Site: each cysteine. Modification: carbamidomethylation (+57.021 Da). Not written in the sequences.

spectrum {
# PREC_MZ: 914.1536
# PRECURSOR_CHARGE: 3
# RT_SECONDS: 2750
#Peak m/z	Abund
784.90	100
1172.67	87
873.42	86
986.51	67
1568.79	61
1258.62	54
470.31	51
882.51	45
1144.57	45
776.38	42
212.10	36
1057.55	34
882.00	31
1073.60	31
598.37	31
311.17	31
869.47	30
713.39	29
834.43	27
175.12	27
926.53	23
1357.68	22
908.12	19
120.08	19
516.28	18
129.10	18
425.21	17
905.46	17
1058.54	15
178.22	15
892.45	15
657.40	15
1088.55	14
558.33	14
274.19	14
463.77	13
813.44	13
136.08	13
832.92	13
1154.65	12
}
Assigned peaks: Imm-F = 120.08; y1 = 175.12; internal PN = 212.10; y2 = 274.19; internal VPN = 311.17; internal PNVN = 425.21; b9(2+) = 463.77; y4 = 470.31; b5 = 516.28; internal PVTLF = 558.33; y5 = 598.37; internal PVTLFV = 657.40; y6 = 713.39; y14-17(2+) = 776.38; y14(2+) = 784.90; b8 = 813.44; y15(2+) = 834.43; y7 = 873.42; b9 = 926.53; y8 = 986.51; y9 = 1057.55; b10 = 1073.60; y10 = 1144.57; b11-18 = 1154.65; b11 = 1172.67; y11 = 1258.62; y12 = 1357.68; y14 = 1568.79
Peptide matches:
#1 ASKTQPVTLFVPNVNSALCDQPVVR - high, 99%
Mass error: +0.4 ppm
Bonds covered: 16 of 24
Observed mass: 2739.439 Da
Residues the ladder does not order: A1-Q5, P6-T8, P12-N13, P22-V23

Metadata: Recorded for this sample: run type: standard. The peptide ions were fragmented by HCD. Source: synthetic peptides.